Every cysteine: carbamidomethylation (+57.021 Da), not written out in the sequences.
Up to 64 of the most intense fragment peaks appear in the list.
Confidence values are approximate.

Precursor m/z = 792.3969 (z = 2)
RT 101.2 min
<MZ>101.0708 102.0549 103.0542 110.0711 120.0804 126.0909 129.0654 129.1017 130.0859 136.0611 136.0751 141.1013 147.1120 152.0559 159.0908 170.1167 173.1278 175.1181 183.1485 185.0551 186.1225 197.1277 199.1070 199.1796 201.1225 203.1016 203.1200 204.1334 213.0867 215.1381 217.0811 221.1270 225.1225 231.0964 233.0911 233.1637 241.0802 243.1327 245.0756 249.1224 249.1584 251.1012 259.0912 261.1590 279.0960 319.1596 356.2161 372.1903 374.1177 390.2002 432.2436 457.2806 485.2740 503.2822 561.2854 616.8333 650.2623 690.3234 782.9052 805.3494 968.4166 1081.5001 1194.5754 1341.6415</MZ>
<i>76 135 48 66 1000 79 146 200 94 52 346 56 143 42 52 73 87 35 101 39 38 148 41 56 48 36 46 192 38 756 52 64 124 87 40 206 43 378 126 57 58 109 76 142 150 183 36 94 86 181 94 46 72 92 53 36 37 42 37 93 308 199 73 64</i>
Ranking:
  EIFLLYDEELDGK | 99%
Modifications: none; Chemical formula: C73H110N14O25; Monoisotopic mass: 1582.7767 Da; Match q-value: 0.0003; Stretches of unproven order: E1-I2
Explained peaks:
mz,ion
102.05,a1
120.08,F immonium
129.10,y1-H2O
130.09,y1-NH3
136.08,Y immonium
147.11,y1
186.12,y2-H2O
204.13,y2
215.14,a2
217.08,internal-DE-CO
225.12,b2-H2O
231.10,internal-EE-CO
233.16,internal-IF-CO
241.08,internal-EE-H2O
243.13,b2
245.08,internal-DE
251.10,internal-YD-CO
259.09,internal-EE
261.16,internal-IF
279.10,internal-YD
319.16,y3
372.19,b3-H2O
374.12,internal-DEE
390.20,b3
432.24,y4
485.27,b4-H2O
503.28,b4
561.29,y5
690.32,y6
805.35,y7
968.42,y8
1081.50,y9
1194.58,y10
1341.64,y11

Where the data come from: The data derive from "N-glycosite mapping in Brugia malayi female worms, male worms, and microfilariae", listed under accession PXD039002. The biological material was derived from Brugia malayi. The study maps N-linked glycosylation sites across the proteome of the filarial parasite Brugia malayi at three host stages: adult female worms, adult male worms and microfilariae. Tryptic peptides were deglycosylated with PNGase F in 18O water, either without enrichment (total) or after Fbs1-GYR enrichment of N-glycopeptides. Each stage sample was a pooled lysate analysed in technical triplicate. Digestion enzyme: trypsin. Peptides were fragmented with HCD and the spectra were recorded on Q Exactive.